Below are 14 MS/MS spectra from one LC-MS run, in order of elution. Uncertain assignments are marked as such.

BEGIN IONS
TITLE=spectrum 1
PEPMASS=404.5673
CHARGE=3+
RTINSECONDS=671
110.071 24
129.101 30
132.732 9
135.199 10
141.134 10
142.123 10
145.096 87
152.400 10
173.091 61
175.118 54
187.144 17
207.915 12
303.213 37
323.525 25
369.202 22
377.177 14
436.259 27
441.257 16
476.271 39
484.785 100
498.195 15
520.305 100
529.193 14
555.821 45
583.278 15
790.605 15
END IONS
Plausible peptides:
  TAAPSVRPEKR, firm, 99%
Identified fragments:
145.096 → a2
173.091 → b2
175.118 → y1
303.213 → y2
323.525 → y8^3
436.259 → y7^2
476.271 → y8-NH3^2
484.785 → y8^2
520.305 → y9^2
555.821 → y10^2

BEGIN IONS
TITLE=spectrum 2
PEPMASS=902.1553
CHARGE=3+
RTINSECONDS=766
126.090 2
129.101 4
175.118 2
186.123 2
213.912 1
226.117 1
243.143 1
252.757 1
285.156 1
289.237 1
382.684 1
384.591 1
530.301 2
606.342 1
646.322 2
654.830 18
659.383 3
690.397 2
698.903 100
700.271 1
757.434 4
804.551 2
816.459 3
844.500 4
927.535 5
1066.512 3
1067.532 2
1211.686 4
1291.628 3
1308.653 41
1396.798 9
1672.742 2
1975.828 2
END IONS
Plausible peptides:
  IINDLLARSIGMVEVNTVDKYQGR, tentative, 60%
Identified fragments:
175.118 → y1
646.322 → y11-NH3^2
654.830 → y11^2
698.903 → b13^2
1291.628 → y11-NH3
1308.653 → y11
1396.798 → b13

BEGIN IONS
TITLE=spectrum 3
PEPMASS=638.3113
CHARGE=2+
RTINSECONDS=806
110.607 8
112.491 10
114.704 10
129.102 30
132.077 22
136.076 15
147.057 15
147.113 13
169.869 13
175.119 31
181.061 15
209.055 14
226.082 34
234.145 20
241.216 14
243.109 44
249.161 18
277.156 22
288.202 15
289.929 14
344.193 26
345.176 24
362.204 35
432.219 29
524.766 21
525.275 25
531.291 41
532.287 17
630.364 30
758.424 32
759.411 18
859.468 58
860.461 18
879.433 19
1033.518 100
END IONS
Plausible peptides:
  NQC[+71.0371]TQVVQER, good, 90%
Identified fragments:
175.119 → y1
226.082 → b2-NH3
243.109 → b2
432.219 → y3
531.291 → y4
630.364 → y5
758.424 → y6
859.468 → y7
1033.518 → y8

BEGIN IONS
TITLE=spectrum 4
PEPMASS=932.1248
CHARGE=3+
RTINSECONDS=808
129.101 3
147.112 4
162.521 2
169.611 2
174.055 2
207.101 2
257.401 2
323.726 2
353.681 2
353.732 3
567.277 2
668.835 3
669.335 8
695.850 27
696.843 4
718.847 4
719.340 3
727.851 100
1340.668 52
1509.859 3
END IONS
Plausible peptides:
  KNVLTHC[+71.0371]DQMVNMYQDILTELSK, tentative, 60%
Identified fragments:
129.101 → y1-H2O
147.112 → y1
718.847 → b12-H2O^2
719.340 → b12-NH3^2
727.851 → b12^2
1340.668 → b11

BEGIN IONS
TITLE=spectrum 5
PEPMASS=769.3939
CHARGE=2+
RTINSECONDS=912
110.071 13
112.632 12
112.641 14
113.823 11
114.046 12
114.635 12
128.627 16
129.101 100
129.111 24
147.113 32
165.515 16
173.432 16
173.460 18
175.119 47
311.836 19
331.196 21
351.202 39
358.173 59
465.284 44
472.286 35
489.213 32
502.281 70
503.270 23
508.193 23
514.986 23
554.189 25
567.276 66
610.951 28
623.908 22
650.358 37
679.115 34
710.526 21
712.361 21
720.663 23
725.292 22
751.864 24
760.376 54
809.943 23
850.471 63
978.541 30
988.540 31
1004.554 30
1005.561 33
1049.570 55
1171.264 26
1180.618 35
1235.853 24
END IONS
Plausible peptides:
  GGKDMAQSIYRPSK, firm, 99%
Identified fragments:
129.101 → y1-H2O
147.113 → y1
331.196 → y3
358.173 → b4
489.213 → b5
650.358 → y5
712.361 → y12^2
760.376 → parent-H2O^2
850.471 → y7
978.541 → y8
1049.570 → y9
1180.618 → y10

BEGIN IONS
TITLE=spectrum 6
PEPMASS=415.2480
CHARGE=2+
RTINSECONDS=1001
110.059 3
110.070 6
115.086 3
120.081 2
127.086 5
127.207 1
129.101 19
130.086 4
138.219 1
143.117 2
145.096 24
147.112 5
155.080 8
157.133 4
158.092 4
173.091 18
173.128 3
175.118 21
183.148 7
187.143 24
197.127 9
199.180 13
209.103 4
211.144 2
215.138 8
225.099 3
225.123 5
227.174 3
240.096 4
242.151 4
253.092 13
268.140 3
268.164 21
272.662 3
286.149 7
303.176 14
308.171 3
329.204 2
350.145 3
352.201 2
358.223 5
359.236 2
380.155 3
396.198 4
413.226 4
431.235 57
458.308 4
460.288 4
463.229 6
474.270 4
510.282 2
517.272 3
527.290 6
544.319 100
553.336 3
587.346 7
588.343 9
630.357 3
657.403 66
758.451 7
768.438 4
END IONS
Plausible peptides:
  ATLLQQR, firm, 99%
Identified fragments:
145.096 → a2
155.080 → b2-H2O
158.092 → y1-NH3
173.091 → b2
175.118 → y1
187.143 → internal TL-CO
197.127 → internal TL-H2O
199.180 → internal LL-CO
215.138 → internal TL
227.174 → internal LL
242.151 → internal LQ
268.164 → b3-H2O
272.662 → y4^2
286.149 → y2-NH3
303.176 → y2
329.204 → y5^2
413.226 → y3-H2O
431.235 → y3
527.290 → y4-NH3
544.319 → y4
657.403 → y5
758.451 → y6

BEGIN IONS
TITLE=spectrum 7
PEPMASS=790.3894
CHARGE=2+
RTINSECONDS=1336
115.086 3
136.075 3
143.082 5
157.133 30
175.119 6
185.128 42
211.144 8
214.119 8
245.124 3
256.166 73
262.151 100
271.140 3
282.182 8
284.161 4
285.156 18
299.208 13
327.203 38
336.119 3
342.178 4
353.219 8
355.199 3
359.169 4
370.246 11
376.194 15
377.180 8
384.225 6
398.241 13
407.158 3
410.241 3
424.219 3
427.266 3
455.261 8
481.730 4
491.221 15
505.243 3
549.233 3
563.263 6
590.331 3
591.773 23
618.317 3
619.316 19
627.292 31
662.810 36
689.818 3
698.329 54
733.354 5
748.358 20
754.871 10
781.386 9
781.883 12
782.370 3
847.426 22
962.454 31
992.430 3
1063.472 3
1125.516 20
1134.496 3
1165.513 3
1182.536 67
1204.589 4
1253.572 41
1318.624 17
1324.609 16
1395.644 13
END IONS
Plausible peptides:
  LAQPLPMAHC[+71.0371]ANSR, tentative, 60%
  LAPQLPMAHC[+71.0371]ANSR, speculative, 5%
These differ by one swap of neighbours.
Identified fragments (best match):
157.133 → a2
175.119 → y1
185.128 → b2
245.124 → y2-NH3
262.151 → y2
359.169 → y3-NH3
376.194 → y3
410.241 → b4
689.818 → y12-NH3^2
698.329 → y12^2
781.386 → parent-H2O^2
781.883 → parent-NH3^2
1204.589 → b11
1318.624 → b12
1395.644 → y12

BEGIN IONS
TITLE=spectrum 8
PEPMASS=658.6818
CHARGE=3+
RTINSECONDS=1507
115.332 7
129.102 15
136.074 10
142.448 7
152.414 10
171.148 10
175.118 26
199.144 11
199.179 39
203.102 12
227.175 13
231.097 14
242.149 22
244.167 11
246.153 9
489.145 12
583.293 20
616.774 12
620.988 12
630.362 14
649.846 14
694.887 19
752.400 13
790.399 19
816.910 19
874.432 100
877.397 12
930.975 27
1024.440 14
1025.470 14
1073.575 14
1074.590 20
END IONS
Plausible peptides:
  LLDEDEKRPFVEEAKR, good, 90%
Identified fragments:
175.118 → y1
199.179 → a2
227.175 → b2
489.145 → internal DEDE
583.293 → y14^3
620.988 → y15^3
630.362 → y10^2
694.887 → y11^2
752.400 → y12^2
816.910 → y13^2
874.432 → y14^2
930.975 → y15^2

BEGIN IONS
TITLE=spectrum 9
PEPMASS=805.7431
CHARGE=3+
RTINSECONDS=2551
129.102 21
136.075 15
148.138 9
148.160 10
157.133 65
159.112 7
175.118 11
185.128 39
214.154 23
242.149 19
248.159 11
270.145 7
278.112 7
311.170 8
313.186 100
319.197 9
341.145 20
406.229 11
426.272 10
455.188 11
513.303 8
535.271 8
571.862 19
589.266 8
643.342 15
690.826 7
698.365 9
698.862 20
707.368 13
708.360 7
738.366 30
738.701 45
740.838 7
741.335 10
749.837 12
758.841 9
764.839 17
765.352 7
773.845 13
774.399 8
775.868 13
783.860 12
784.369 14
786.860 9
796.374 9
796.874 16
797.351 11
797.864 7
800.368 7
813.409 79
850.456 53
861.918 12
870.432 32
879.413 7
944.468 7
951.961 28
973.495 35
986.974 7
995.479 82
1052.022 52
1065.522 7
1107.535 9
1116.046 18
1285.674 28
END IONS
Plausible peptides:
  IQALSLC[+71.0371]SDQQSHLEFRVNR, good, 90%
Identified fragments:
175.118 → y1
214.154 → a2
242.149 → b2
313.186 → b3
426.272 → b4
513.303 → b5
643.342 → y10^2
698.365 → y11-H2O^2
698.862 → y11-NH3^2
707.368 → y11^2
870.432 → b8-NH3
951.961 → y15^2
986.974 → y16-NH3^2
995.479 → y16^2
1052.022 → y17^2
1285.674 → y10

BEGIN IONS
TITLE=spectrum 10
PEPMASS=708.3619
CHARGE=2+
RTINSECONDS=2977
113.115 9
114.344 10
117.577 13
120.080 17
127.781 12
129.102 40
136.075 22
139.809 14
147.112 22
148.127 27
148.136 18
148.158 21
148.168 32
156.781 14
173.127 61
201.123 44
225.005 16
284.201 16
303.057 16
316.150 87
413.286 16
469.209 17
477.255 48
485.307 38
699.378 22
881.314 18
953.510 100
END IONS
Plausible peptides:
  SLDFPQNEPQIK, good, 90%
Identified fragments:
120.080 → imm. F
129.102 → y1-H2O
147.112 → y1
173.127 → a2
201.123 → b2
316.150 → b3
477.255 → y8^2
485.307 → y4
953.510 → y8

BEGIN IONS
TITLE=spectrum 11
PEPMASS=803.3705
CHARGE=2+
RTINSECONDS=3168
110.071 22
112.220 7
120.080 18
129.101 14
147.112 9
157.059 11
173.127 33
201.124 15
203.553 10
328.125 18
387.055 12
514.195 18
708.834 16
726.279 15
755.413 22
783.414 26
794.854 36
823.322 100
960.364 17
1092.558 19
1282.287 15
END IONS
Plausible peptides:
  SLFGQLHPPDEGHGD, good, 90%
Identified fragments:
110.071 → imm. H
120.080 → imm. F
173.127 → a2
201.124 → b2
328.125 → y3
514.195 → y5
726.279 → y7
783.414 → b7
794.854 → parent-NH3^2
823.322 → y8
960.364 → y9
1092.558 → b10

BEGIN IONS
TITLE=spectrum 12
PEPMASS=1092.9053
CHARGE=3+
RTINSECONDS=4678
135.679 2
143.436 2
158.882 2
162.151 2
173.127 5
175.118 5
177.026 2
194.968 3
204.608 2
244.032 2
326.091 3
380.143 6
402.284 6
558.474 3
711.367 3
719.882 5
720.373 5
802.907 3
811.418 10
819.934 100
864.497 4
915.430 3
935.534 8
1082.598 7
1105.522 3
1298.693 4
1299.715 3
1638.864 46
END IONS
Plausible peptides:
  [-17.0265]-QLGVC[+71.0371]LLNEPQYIILELM[+15.9949]EGGDLLTYLR, tentative, 40%
  ESIGNVQVLLEYHIAYLKEVEQLRM[+15.9949]ER picked at isotope +1, speculative, 5%
Another sequence also explains some of the peaks.
Identified fragments (best match):
175.118 → y1
811.418 → y14-NH3^2
819.934 → y14^2
1638.864 → b14

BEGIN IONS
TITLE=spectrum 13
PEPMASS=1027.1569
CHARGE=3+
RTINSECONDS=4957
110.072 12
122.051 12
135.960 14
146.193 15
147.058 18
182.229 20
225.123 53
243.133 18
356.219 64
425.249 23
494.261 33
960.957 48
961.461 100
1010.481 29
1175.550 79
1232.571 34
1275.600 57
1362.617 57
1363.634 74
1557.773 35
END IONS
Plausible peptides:
  [+42.0106]-SLIC[+71.0371]SISNEVPEHPC[+71.0371]VSPVSNHVYER, good, 90%
Identified fragments:
110.072 → imm. H
225.123 → b2-H2O
243.133 → b2
356.219 → b3
960.957 → y16^2
961.461 → y16^2 M+1
1010.481 → y17^2
1175.550 → y20^2
1275.600 → y22^2
1362.617 → y23^2
1557.773 → y13

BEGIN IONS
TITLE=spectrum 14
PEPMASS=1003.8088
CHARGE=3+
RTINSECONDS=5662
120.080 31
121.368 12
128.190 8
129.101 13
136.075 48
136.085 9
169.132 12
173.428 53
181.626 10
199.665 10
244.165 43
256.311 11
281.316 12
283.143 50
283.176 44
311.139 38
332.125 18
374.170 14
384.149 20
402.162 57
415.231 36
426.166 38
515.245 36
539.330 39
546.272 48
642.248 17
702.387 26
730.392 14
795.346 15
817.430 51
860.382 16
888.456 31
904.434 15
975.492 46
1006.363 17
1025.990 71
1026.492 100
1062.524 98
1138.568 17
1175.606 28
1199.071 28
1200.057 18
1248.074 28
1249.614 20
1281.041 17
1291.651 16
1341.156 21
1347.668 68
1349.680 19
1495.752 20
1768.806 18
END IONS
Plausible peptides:
  SGDAAIVDMVPGKPMC[+71.0371]VESFSDYPPLGR, good, 90%
Identified fragments:
120.080 → imm. F
136.075 → imm. Y
283.176 → internal PGK
374.170 → a5
384.149 → b5-H2O
402.162 → b5
515.245 → b6
539.330 → y5
702.387 → y6
817.430 → y7
860.382 → b9
1025.990 → y18^2
1026.492 → y18^2 M+1
1768.806 → y15

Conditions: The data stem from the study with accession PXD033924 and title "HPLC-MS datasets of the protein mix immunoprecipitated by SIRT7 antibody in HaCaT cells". Material from Homo sapiens was analysed. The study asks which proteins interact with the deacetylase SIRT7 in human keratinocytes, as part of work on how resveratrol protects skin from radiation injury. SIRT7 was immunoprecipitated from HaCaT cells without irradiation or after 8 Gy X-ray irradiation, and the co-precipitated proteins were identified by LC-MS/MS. SIRT7 (or control IgG) co-immunoprecipitation with crosslinked protein A/G magnetic beads; SDS-PAGE, Coomassie staining, in-gel trypsin digestion, ZipTip C18 cleanup; Orbitrap Fusion LC-MS/MS, Proteome Discoverer search. Sample details: strain: HaCaT; material: keratinocyte cell lysate; medium: DMEM with 10% fetal bovine serum. The digesting enzyme was trypsin. How were the spectra acquired? On Orbitrap Fusion, using HCD.